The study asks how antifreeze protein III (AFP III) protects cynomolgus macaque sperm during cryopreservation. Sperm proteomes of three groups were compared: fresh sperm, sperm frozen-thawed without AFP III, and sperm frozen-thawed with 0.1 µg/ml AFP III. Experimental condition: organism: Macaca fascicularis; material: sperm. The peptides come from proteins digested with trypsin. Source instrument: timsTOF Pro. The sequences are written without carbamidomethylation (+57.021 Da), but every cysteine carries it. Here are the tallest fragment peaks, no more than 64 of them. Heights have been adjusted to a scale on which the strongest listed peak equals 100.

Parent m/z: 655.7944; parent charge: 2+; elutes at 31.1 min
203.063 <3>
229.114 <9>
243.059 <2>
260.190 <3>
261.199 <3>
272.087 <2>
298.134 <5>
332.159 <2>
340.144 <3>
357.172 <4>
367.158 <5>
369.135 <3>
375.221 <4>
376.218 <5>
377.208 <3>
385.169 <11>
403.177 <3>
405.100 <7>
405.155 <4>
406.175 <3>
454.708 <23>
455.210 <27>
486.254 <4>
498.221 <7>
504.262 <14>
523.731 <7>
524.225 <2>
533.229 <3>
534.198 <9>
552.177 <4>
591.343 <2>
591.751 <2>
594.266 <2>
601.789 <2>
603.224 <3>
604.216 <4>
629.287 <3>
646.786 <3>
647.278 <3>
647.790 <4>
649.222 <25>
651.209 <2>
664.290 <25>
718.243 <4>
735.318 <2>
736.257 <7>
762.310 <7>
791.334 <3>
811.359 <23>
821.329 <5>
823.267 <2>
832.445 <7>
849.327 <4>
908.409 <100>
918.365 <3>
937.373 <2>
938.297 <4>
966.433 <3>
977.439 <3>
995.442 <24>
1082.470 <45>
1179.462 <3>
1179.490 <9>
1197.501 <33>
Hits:
* IDSSPFCEDLK (high)
Theoretical neutral mass: 1309.5860 Da
Precursor mass error: -9.0 ppm
Share of listed intensity explained: 75%
Cleavages seen: 9 of 10
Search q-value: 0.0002
Assignments: 908.409 (y_7) | 1082.470 (y_9) | 1197.501 (y_10) | 664.290 (y_5) | 649.222 (internal-PFCED) | 995.442 (y_8) | 454.708 (y_7++) | 811.359 (y_6) | 504.262 (y_4) | 385.169 (b_4-H2O) | 1179.490 (y_10-H2O) | 229.114 (b_2) | 534.198 (internal-PFCE) | 498.221 (y_8++) | 405.100 (internal-CED) | 762.310 (internal-PFCEDL) | 298.134 (b_3-H2O) | 486.254 (y_4-H2O) | 405.155 (internal-PFC) | 375.221 (y_3) | 403.177 (b_4) | 533.229 (y_9-NH3++) | 646.786 (p-H2O++) | 647.278 (p-NH3++) | 203.063 (internal-DS) | 260.190 (y_2) | 977.439 (y_8-H2O) | 629.287 (b_6-H2O) | 918.365 (b_8-H2O) | 332.159 (internal-SPF)